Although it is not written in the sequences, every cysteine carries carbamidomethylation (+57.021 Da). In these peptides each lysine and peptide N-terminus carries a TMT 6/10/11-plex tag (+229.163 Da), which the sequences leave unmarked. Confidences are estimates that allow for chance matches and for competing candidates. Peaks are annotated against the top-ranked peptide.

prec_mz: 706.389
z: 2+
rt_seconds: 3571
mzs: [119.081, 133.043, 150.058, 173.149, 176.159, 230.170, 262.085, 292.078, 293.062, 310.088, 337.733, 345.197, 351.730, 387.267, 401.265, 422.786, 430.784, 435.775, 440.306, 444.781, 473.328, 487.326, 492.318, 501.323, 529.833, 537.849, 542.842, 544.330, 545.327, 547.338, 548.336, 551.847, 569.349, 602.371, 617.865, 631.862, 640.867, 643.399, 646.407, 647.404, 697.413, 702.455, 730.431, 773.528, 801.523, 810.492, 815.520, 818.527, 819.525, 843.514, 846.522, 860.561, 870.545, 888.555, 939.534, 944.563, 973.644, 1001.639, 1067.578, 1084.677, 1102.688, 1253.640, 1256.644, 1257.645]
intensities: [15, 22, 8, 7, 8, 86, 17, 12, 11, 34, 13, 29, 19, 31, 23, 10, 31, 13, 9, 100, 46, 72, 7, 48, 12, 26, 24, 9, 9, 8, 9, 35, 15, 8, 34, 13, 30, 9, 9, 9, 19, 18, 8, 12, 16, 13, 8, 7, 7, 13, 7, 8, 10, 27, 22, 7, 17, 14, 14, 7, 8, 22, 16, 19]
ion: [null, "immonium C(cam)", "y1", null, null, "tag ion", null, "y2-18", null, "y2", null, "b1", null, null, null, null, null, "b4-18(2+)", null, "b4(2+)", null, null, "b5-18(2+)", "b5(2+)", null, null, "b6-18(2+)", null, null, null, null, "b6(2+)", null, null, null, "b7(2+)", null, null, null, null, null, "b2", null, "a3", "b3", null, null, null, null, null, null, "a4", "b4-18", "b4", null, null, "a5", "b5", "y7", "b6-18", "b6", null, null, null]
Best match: DKVSLTCM
Certainty: 99%
Modified residues: only the fixed ones
Molecular formula: C54[13C]8H108N12[15N]2O18S2
Backbone bonds with an ion: 7 of 7
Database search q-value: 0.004
Neutral mass: 1410.763 Da

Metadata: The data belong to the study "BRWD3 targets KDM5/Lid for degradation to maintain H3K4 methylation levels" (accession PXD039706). Organism of origin: Drosophila melanogaster. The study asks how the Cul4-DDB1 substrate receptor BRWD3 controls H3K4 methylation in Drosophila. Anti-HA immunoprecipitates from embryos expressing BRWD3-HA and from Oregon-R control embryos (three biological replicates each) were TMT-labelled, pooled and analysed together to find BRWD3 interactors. The digestion used trypsin. MS/MS on Orbitrap Fusion, fragmentation by HCD.